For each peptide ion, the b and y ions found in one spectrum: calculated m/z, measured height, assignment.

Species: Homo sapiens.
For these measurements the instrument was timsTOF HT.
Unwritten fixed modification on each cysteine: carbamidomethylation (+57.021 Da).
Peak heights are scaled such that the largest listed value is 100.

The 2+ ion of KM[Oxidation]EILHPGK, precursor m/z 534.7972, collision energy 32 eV
301.19 100 y3
438.25 23 y4
518.26 27 b4
551.33 46 y5
631.35 30 b5
664.41 30 y6
768.41 22 b6
793.46 18 y7
940.49 23 y8

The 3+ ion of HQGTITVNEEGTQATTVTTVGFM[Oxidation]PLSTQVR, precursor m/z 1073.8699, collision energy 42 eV
474.25 78 y8²⁺
503.29 50 y4
537.28 42 b5
590.33 100 y5
703.41 45 y6
800.46 44 y7
884.43 68 b17²⁺
934.95 54 b18²⁺
947.50 53 y8
977.01 70 y18²⁺
985.48 85 b19²⁺
1027.53 70 y19²⁺
1035.01 50 b20²⁺
1056.04 64 y20²⁺
1063.52 60 b21²⁺
1094.57 89 y9
1137.06 74 b22²⁺
1151.59 92 y10
1210.57 33 b23²⁺
1250.66 61 y11
1267.59 48 b12
1351.70 33 y12

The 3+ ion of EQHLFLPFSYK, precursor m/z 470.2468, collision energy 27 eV
258.11 6 b2
310.18 6 y2
321.17 26 y5²⁺
328.16 3 b5²⁺
395.17 46 b3
397.21 28 y3
508.25 19 b4
544.28 42 y4
576.32 11 y9²⁺
640.35 5 y10²⁺
641.33 100 y5
655.32 50 b5
754.41 6 y6
768.40 18 b6
901.48 6 y7
1012.53 4 b8
1014.57 4 y8

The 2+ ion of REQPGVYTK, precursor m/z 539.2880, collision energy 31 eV
248.16 44 y2
411.22 17 y3
414.21 60 b3
510.29 31 y4
568.28 96 b5
664.37 47 y6
667.35 100 b6
830.42 31 b7
931.46 30 b8

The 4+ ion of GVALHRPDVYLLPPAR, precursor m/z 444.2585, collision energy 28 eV
220.63 17 y4²⁺
228.13 16 b3
343.21 50 y3
423.73 56 b8²⁺
440.26 100 y4
473.27 54 b9²⁺
478.28 30 b5
553.35 20 y5
554.80 62 b10²⁺
611.34 17 b11²⁺
634.38 32 b6
666.43 14 y6
716.41 11 b13²⁺
846.46 51 b8
945.53 36 b9
1108.59 32 b10
1221.67 9 b11

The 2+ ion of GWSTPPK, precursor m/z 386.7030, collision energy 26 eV
244.17 32 y2
341.22 100 y3
442.27 84 y4
529.24 24 b5
529.30 32 y5

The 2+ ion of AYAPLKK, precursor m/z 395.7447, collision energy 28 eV
275.21 48 y2
388.29 94 y3
485.34 100 y4
556.38 78 y5
719.45 53 y6

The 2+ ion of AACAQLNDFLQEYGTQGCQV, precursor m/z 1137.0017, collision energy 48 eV
246.14 46 y2
303.11 77 b3
374.15 56 b4
406.18 56 y3
463.20 100 y4
502.21 66 b5
591.26 49 y5
615.29 71 b6
692.30 52 y6
729.33 36 b7
749.32 44 y7
844.36 44 b8
912.39 98 y8
991.43 30 b9
1041.43 54 y9
1104.51 70 b10
1169.49 25 y10
1232.57 41 b11
1282.57 43 y11
1361.62 37 b12
1429.64 32 y12

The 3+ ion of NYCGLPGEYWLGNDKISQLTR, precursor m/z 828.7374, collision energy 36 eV
278.11 22 b2
438.14 36 b3
495.17 42 b4
604.34 25 y5
608.25 92 b5
622.85 61 y11²⁺
715.89 47 y12²⁺
717.43 31 y6
762.32 39 b7
845.52 24 y7
890.45 100 y15²⁺
938.98 56 y16²⁺
995.52 47 y17²⁺
1024.03 74 y18²⁺
1104.05 21 y19²⁺
1105.02 68 b19²⁺
1131.61 38 y10
1185.58 54 y20²⁺
1244.70 49 y11

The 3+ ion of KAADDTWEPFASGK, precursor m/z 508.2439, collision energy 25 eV
362.20 77 y4
394.68 59 b7²⁺
501.23 29 b5
509.27 56 y5
602.28 66 b6
606.32 100 y6
735.37 35 y7
788.36 64 b7
917.40 21 b8